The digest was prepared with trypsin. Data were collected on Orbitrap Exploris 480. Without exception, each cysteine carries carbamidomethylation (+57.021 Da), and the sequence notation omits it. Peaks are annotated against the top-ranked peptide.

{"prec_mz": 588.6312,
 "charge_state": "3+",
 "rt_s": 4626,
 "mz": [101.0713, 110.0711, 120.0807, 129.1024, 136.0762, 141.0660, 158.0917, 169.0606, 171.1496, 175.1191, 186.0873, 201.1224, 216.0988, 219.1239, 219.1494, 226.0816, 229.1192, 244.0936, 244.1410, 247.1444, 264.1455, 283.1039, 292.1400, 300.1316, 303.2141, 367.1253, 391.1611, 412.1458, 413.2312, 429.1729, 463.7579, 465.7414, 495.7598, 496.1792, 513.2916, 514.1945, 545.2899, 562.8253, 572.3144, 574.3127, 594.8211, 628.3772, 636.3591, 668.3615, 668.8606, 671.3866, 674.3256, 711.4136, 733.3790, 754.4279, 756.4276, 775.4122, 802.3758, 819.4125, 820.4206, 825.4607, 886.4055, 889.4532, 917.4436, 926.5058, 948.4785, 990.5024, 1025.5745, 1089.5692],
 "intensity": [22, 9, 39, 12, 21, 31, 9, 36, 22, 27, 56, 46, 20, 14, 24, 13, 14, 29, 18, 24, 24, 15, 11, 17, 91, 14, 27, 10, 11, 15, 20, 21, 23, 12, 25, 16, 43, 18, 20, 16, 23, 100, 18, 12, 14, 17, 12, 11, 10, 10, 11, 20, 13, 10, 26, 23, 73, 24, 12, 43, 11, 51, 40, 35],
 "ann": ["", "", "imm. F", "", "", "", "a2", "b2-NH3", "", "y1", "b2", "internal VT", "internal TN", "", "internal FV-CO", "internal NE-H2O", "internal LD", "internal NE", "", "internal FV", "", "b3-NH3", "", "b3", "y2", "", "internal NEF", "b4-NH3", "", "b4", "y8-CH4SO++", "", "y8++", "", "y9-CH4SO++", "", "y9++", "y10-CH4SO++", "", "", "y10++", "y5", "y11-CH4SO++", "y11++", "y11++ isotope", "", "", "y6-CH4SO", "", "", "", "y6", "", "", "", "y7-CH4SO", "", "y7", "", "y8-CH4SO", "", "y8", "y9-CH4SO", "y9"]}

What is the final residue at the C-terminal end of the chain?
Arginine (R)

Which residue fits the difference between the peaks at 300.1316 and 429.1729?
Gap: 129.0413 | Match: glutamate (E) | Residue mass: 129.0426

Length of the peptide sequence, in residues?
It has 15 residues.

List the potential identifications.
ANNEFVVTNM(+15.99)PLDKR [very strong, 99%]

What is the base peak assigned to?
The peak at m/z 628.3772 belongs to y5, i.e. the last 5 residues (PLDKR), charge 1+.

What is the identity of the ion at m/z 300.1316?
The ion b3 accounts for m/z 300.1316: the first 3 residues (ANN), charge 1+.

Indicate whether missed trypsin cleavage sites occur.
1, C-terminal to K14.

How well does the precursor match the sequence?
Theory gives m/z 588.6297; the error is then +2.6 ppm.